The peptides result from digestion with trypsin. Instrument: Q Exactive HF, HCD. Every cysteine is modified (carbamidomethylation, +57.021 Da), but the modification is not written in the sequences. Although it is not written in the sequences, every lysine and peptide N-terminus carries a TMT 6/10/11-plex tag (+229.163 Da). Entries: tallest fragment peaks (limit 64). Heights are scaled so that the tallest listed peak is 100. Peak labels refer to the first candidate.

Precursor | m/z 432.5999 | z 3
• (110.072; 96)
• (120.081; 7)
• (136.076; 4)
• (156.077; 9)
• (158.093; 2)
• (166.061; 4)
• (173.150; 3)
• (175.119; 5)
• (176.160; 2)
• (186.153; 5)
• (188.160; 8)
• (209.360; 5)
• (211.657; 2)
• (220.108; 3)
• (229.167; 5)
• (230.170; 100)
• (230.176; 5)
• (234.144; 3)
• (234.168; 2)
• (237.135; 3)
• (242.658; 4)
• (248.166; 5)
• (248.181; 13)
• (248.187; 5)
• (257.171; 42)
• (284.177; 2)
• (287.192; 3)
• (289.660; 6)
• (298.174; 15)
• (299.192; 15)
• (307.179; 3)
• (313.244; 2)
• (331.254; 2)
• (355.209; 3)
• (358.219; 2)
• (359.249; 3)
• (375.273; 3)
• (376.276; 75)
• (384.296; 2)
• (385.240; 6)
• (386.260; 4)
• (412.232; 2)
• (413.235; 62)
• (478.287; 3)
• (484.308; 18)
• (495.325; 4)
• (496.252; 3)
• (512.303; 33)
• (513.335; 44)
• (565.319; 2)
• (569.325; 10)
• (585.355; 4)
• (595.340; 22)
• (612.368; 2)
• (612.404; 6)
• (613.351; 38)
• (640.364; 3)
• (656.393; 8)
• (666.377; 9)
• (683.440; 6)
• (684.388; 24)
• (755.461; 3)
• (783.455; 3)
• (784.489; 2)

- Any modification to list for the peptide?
  Yes, this peptide has dehydration on S1.

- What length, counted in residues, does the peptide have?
  Peptide length = 8 residues.

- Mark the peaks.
  imm. H (110.072), intact tag (230.170), internal VH (237.135), y2(2+) (257.171), b1 (299.192), y1-NH3 (359.249), y1 (376.276), a2 (385.240), b2 (413.235), a3 (484.308), y2-H2O (495.325), b3 (512.303), y2 (513.335), a4 (585.355), b4-H2O (595.340), y3 (612.404), b4 (613.351), a5 (656.393), b5-H2O (666.377), y4 (683.440), b5 (684.388), a6 (755.461), b6 (783.455), y5 (784.489)

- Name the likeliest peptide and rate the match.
  S[Dehydrated]NVTAVHK
Confidence: probable, 90%
Other possibilities: -

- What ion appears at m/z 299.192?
  The peak at m/z 299.192 is assigned to b1, which represents the first residue (S), charge 1+.